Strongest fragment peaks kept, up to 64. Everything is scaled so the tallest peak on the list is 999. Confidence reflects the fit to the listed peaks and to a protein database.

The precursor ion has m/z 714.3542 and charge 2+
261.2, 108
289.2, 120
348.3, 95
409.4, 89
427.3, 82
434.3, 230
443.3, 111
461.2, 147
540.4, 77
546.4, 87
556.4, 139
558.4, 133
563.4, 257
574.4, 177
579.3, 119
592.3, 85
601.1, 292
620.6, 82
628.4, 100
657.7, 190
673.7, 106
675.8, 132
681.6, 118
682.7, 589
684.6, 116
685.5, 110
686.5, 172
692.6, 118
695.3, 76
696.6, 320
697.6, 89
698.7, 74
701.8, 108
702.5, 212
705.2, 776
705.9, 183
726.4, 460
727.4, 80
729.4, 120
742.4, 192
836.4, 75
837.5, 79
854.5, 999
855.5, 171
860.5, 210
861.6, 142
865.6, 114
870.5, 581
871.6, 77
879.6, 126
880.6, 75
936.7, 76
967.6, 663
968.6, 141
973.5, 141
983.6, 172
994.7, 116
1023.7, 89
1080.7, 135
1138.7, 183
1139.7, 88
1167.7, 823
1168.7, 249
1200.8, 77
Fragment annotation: 434.3 is y3 +MQR; 563.4 is y4 +E; 726.4 is y5 +Y; 854.5 is y6 +Q; 967.6 is y7 +I; 1080.7 is y8 +L; 1167.7 is y9 +S; 261.2 is b2 +LM(+15.99); 348.3 is b3 +S; 461.2 is b4 +L; 574.4 is b5 +I; 702.5 is b6 +Q; 865.6 is b7 +Y; 994.7 is b8 +E; 836.4 is y6-H2O; 443.3 is b4-H2O; 556.4 is b5-H2O; 546.4 is a5 or y4-NH3; 705.2 is p-H2O^2; 727.4 is y5 13C; 855.5 is y6 13C; 968.6 is y7 13C; 1168.7 is y9 13C
Peptide: LM(+15.99)SLIQYEMQR
Conf.: 99%
Close rivals: none found
Mods: oxidation on M2
Molecular formula: C61H102N16O19S2
Calculated mass: 1426.6949 Da
Backbone bonds with an ion: 7 of 10
Neutral mass: 1426.694 Da
Order not fixed by the main ion series: L1-M2, M9-R11

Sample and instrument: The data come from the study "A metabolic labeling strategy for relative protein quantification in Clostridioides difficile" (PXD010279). Material from Clostridioides difficile 630 was analysed. The sample: strain: 630Δerm; material: cells; extract: cytosolic protein fraction; medium: brain heart infusion (BHI) complex medium; time: late exponential phase; internal standard: 15N-labelled cells grown on 15N-CDCM. The proteins had been digested by trypsin. These are CID spectra acquired on LTQ Orbitrap Velos. Fragment tolerance: 0.5 m/z.